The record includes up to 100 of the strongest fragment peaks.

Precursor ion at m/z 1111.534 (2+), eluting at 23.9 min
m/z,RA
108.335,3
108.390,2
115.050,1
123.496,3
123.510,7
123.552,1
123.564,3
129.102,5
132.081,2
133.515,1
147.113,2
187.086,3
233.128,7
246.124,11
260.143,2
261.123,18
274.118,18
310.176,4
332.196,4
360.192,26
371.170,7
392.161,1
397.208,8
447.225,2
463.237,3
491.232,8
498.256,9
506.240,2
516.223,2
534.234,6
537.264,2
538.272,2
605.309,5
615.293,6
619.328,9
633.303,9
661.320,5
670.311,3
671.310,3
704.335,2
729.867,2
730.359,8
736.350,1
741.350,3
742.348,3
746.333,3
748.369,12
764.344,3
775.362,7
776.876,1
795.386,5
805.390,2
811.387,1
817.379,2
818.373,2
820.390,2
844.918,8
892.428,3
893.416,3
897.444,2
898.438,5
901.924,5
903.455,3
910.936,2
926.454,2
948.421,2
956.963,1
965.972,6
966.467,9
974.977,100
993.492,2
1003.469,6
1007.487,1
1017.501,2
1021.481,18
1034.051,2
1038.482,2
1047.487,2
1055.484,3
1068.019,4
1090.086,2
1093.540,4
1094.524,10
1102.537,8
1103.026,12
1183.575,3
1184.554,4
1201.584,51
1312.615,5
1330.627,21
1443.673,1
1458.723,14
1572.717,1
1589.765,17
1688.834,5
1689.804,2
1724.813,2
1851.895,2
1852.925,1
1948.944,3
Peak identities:
  129.10 y1-H2O
  147.11 y1
  233.13 PY-CO internal
  246.12 a2
  260.14 MK internal
  261.12 PY internal
  274.12 b2
  310.18 y2
  360.19 PYV internal
  371.17 b3
  397.21 y3
  491.23 PYVM internal
  498.26 y4
  506.24 a4
  516.22 b4-H2O
  534.23 b4
  605.31 a5
  615.29 b5-H2O
  619.33 PYVMK internal
  633.30 b5
  661.32 y5
  704.34 PSNKNY internal
  729.87 y12++
  736.35 a6
  746.33 b6-H2O
  748.37 PYVMKE internal
  764.34 b6
  775.36 y6
  795.39 y13++
  844.92 y14++
  903.46 y7
  926.45 y15++
  965.97 y16-H2O++
  966.47 y16-NH3++
  974.98 y16++
  993.49 a8
  1003.47 b8-H2O
  1017.50 y8
  1021.48 b8
  1038.48 b17++
  1068.02 y17++
  1102.54 precursor-H2O++
  1103.03 precursor-NH3++
  1183.58 y10-H2O
  1184.55 y10-NH3
  1201.58 y10
  1312.62 y11-H2O
  1330.63 y11
  1458.72 y12
  1589.77 y13
  1688.83 y14
  1724.81 b14
  1851.90 y15
  1948.94 y16
Top hit: SWPYVMKEPSNKNYTSYK (confident, 99%)
Elemental formula: C102H148N24O30S
Calculated monoisotopic mass: 2221.0514 Da
Share of listed intensity explained: 81%
Cleavages seen: 16 of 17
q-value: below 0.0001
From protein: beta-galactosidase (Amuc_0824, B2UQC2)
Species: Akkermansia muciniphila

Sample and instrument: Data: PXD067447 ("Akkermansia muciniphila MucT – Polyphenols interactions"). Material from Akkermansia muciniphila ATCC BAA-835 was analysed. Recorded for this sample: strain: MucT (ATCC BAA-835); material: cells; medium: basal medium; treatment: vehicle control; time: 21 h. The protease used was trypsin. The instrument was Orbitrap Exploris 480, and the fragmentation method was HCD.